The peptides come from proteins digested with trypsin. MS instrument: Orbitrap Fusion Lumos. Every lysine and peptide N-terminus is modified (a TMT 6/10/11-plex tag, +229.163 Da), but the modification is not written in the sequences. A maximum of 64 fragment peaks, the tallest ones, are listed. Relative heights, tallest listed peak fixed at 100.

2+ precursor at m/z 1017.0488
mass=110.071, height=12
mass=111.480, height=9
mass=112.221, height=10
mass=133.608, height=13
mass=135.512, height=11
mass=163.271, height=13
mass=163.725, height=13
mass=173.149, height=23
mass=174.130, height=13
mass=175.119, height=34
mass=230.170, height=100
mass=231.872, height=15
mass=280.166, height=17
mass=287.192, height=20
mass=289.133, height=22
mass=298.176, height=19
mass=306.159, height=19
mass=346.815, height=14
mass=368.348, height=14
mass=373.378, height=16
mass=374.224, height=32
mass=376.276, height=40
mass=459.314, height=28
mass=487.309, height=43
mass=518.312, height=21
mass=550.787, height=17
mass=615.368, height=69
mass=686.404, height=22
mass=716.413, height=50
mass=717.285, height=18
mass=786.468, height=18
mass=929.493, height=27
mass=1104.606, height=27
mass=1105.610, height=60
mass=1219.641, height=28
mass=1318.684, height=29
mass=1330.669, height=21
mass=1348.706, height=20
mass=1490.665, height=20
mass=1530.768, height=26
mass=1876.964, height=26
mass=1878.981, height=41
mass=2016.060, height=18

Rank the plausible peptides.
1. GSLQAQDTSSLPTVIMR - confident

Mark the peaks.
- 175.119: y1
- 230.170: tag ion
- 280.166: SLP-H2O internal
- 287.192: b1
- 289.133: y2-NH3
- 298.176: SLP internal
- 306.159: y2
- 374.224: b2
- 459.314: a3
- 487.309: b3
- 518.312: y4
- 615.368: b4
- 686.404: b5
- 716.413: y6
- 929.493: b7
- 1104.606: y10
- 1219.641: y11
- 1330.669: y12-NH3

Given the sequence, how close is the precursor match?
We calculate m/z 1017.0486, so the error is +0.2 ppm.